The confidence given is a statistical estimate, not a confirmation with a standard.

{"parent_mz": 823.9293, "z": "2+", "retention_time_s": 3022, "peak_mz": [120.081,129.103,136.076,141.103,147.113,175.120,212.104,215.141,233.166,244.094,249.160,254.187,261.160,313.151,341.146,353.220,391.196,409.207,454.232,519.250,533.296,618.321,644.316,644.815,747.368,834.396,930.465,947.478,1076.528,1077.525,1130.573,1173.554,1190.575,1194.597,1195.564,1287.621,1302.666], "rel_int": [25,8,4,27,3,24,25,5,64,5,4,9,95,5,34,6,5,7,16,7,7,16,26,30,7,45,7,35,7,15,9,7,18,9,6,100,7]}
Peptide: IFVPNELSEVQTDR [99%]
Formula: C72H115N19O25
Precursor mass error: +7.8 ppm
Intensity explained: 82%
Bond coverage: 11 of 13
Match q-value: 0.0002
Protein: Uncharacterized protein (DDB_G0271036, Q55CC7)
Species: Dictyostelium discoideum
Measured neutral mass: 1645.844 Da
Stretches of unproven order: I1-F2, T12-D13
Assignments: 175.120 y1+; 391.196 y3+; 519.250 y4+; 618.321 y5+; 747.368 y6+; 834.396 y7+; 947.478 y8+; 1076.528 y9+; 1190.575 y10+; 1287.621 y11+; 644.316 y11++; 261.160 b2+; 930.465 y8-NH3+; 1173.554 y10-NH3+; 233.166 a2+; 212.104 PN internal; 244.094 NE internal; 341.146 PNE internal; 454.232 PNEL internal; 120.081 immonium F; 644.815 y11++ isotope

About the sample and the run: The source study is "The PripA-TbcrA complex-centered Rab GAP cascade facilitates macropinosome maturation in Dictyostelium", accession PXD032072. Taxon: Dictyostelium discoideum. The peptides come from proteins digested with trypsin. MS2 spectra: HCD, acquired on Q Exactive.